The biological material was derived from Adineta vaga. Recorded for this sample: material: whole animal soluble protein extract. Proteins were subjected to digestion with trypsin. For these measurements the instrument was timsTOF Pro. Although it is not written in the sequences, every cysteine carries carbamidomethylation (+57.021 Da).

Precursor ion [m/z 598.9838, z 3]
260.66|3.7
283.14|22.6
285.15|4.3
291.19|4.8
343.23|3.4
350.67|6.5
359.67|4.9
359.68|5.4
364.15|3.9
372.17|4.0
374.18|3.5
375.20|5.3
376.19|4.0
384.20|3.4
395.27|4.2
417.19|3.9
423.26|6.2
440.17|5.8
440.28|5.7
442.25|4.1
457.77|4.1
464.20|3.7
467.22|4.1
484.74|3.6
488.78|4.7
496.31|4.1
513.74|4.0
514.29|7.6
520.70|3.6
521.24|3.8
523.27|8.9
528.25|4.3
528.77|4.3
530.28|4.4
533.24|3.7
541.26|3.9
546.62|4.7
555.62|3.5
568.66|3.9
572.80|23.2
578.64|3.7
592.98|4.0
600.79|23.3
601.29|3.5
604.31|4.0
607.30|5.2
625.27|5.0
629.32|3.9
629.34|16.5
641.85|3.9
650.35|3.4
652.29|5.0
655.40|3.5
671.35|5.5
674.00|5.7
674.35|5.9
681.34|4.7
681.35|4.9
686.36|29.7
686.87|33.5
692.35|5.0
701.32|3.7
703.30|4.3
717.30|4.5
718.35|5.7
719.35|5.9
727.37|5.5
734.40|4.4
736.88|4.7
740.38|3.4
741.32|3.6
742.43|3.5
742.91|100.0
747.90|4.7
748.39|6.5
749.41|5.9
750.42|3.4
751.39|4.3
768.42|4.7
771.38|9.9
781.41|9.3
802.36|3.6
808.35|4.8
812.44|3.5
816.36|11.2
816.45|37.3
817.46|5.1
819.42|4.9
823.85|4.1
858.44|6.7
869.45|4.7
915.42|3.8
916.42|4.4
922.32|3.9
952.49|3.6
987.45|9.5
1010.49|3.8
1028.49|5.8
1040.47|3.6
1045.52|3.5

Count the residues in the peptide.
Residues: 14.

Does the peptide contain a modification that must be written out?
Negative.

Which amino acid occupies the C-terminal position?
R, that is, arginine.

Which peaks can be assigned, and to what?
y(5) at 718.35; y(5) 2+ at 359.68; y(6) 2+ at 417.19; y(8) at 1045.52; y(8) 2+ at 523.27; y(9) 2+ at 572.80; y(10) 2+ at 629.34; y(11) 2+ at 686.36; y(12) 2+ at 742.91; y(13) 2+ at 816.45; b(6) at 750.42; y(3)-H2O at 442.25; y(5)-NH3 at 701.32; y(5)-H2O 2+ at 350.67; y(6)-NH3 at 816.36; y(7)-NH3 at 915.42; y(8)-NH3 at 1028.49; y(12)-NH3 2+ at 734.40; b(4)-NH3 at 521.24; a(2) at 283.14; parent-H2O 3+ at 592.98; internal FLN at 375.20; y(11) 2+ isotope at 686.87; y(7)-NH3 isotope at 916.42

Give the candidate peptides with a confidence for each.
YFLNLVLVDEEERR (99%)

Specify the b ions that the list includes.
b6.

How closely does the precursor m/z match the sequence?
Error -0.9 ppm vs. calculated m/z 598.9843.